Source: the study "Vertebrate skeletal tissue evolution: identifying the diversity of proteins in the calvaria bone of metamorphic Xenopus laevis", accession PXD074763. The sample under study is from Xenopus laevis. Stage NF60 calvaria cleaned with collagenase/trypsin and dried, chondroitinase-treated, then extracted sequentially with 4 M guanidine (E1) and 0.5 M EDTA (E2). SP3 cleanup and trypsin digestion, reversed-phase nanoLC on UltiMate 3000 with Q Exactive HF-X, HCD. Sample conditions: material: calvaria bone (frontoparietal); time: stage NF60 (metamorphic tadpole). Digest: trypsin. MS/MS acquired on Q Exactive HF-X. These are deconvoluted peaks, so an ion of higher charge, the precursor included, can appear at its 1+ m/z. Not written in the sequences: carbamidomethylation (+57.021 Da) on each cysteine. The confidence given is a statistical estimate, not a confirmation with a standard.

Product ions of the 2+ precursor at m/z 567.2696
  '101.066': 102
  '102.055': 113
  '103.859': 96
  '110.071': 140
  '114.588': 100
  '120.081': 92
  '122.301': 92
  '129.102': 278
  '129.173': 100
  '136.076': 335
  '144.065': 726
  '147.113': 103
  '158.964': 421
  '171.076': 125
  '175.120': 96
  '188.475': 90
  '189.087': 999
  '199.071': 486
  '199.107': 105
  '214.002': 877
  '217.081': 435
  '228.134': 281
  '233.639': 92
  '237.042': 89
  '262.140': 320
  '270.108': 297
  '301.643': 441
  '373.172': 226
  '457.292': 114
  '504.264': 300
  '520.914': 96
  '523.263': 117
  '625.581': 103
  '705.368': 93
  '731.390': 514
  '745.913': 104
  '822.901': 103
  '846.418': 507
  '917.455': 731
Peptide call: DTADVQLEDK, 99%
Modified residues: none
Mass error: -0.1 ppm
Explained intensity: 54%
Precursor neutral mass: 1132.525 Da
Residues whose order the peaks leave open: D1-T2, V5-Q6, L7-E8
Peak identities: 189.087: a2; 917.455: y8; 731.390: y6; 846.418: y7; 199.071: b2-H2O; 217.081: b2; 262.140: y2; 504.264: y4; 270.108: b3-H2O; 228.134: internal VQ; 129.102: y1-H2O; 373.172: y3-H2O; 102.055: imm E; 147.113: y1